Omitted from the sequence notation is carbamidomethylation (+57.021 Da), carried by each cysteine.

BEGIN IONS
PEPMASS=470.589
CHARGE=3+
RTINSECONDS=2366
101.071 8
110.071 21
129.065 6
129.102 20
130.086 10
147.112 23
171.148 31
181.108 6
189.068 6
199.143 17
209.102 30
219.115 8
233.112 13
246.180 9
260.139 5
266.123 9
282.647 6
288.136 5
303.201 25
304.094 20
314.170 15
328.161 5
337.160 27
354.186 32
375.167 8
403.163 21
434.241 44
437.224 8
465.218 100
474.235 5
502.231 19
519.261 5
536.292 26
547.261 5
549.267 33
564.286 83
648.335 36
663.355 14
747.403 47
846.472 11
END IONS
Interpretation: HAGAQVVVVDMGVK (confidence 99%)
Modified residues: none
Chemical formula: C61H104N18O18S
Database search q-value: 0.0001
Source protein: Nicotinate-nucleotide--dimethylbenzimidazole phosphoribosyltransferase (cobT, A0A0K2GBR3)
Position in protein: 104-117
Precursor neutral mass: 1408.745 Da
Order taken from the database: H1-A2
Matched peaks: 147.112 y1 | 246.180 y2 | 303.201 y3 | 434.241 y4 | 549.267 y5 | 648.335 y6 | 747.403 y7 | 846.472 y8 | 209.102 b2 | 266.123 b3 | 337.160 b4 | 465.218 b5 | 233.112 b5++ | 564.286 b6 | 282.647 b6++ | 663.355 b7 | 129.102 y1-H2O | 130.086 y1-NH3 | 547.261 b6-NH3 | 181.108 a2 | 437.224 a5 | 536.292 a6 | 129.065 int AG | 171.148 int VV-CO | 189.068 int MG | 199.143 int VV | 288.136 int MGV | 304.094 int DMG | 314.170 int VVD | 328.161 int AGAQ | 403.163 int VDMG | 101.071 imm. Q | 110.071 imm. H

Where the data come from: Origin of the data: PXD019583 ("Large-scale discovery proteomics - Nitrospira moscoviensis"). Sample origin: Nitrospira moscoviensis. The sample: run type: fraction series; strain: M-1; genome: NZ_CP011801.1; material: cells; medium: NOB mineral salts medium with nitrite; setting: membrane bioreactor, steady state; extract: soluble protein fraction, high pH reversed-phase fractionated; fraction: high pH fraction 4. For digestion, trypsin was used. Instrument: Q Exactive.